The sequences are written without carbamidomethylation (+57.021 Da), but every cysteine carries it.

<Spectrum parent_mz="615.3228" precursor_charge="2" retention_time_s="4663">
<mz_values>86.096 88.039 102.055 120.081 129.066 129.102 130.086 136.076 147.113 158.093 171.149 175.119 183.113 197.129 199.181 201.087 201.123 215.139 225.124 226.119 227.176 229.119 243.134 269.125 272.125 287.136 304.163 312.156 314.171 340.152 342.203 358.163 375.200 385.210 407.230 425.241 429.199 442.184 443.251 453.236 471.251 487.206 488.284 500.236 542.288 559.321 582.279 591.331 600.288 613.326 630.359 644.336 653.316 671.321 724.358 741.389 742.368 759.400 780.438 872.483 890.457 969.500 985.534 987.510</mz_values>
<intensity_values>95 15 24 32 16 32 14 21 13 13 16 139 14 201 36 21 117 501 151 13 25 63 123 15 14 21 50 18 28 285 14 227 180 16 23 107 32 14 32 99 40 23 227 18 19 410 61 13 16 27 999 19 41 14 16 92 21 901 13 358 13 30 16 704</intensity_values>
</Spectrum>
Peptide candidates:
1. ELDLEAALAER, probability 99%
Chemical formula: C52H88N14O20; Precursor mass error: +0.9 ppm; Bond coverage: 9 of 10; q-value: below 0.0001; Observed mass: 1228.631 Da; Residues the ladder does not order: E1-L2
Peaks accounted for: {"175.12": "y1", "304.16": "y2", "375.20": "y3", "488.28": "y4", "559.32": "y5", "630.36": "y6", "759.40": "y7", "872.48": "y8", "987.51": "y9", "243.13": "b2", "358.16": "b3", "471.25": "b4", "600.29": "b5", "671.32": "b6", "742.37": "b7", "158.09": "y1-NH3", "287.14": "y2-NH3", "542.29": "y5-NH3", "613.33": "y6-NH3", "741.39": "y7-H2O", "969.50": "y9-H2O", "225.12": "b2-H2O", "340.15": "b3-H2O", "453.24": "b4-H2O", "582.28": "b5-H2O", "653.32": "b6-H2O", "724.36": "b7-H2O", "102.06": "a1", "215.14": "a2", "443.25": "a4", "201.09": "internal EA", "201.12": "internal LD-CO", "229.12": "internal LD", "272.13": "internal EAA", "314.17": "internal LEA", "342.20": "internal LDL", "385.21": "internal LEAA", "429.20": "internal DLEA", "86.10": "immonium L/I", "88.04": "immonium D"}

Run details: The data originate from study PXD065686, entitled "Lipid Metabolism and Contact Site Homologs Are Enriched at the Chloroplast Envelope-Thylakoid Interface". Sample species: Lathyrus oleraceus. Experimental condition: material: chloroplast membrane fraction; extract: sucrose gradient membrane fraction, in-gel tryptic digest. Proteins were proteolysed with trypsin. Instrument | Orbitrap Eclipse.